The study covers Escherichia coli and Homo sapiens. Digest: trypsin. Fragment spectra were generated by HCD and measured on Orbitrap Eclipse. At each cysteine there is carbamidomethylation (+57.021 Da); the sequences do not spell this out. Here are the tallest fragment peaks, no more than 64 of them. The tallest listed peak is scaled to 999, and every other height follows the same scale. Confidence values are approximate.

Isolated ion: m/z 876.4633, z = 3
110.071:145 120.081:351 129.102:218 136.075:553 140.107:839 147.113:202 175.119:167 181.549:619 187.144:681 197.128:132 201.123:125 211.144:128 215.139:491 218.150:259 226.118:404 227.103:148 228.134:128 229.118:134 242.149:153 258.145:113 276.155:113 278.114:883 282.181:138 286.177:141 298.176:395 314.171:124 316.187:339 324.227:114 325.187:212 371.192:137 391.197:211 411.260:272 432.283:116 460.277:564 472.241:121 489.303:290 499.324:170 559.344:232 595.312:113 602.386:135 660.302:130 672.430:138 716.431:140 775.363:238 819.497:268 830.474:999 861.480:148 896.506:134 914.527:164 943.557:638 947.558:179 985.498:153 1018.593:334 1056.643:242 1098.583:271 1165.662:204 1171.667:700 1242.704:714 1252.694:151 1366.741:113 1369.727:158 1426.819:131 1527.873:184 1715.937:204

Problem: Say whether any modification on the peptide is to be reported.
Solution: Yes, namely propionylation on K20.

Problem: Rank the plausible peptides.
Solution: YNLPESAPLIYNSFAQFLVK[+56.0262]EK
Estimated probability: 0.90

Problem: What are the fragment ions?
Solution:
  120.081 F immonium
  129.102 y1-18
  136.075 Y immonium
  147.113 y1
  258.145 y2-18
  276.155 y2
  278.114 b2
  282.181 internal-APL
  324.227 internal-PLI
  325.187 internal-NLP
  391.197 b3
  460.277 y3
  559.344 y4
  595.312 internal-PESAPL
  672.430 y5
  775.363 b7
  819.497 y6
  947.558 y7
  985.498 b9
  1018.593 y8
  1098.583 b10
  1165.662 y9
  1252.694 y10
  1366.741 y11

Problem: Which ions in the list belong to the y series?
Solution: y1, y2, y3, y4, y5, y6, y7, y8, y9, y10 and y11.

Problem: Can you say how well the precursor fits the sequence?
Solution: The expected m/z is 876.4634, making the error -0.1 ppm.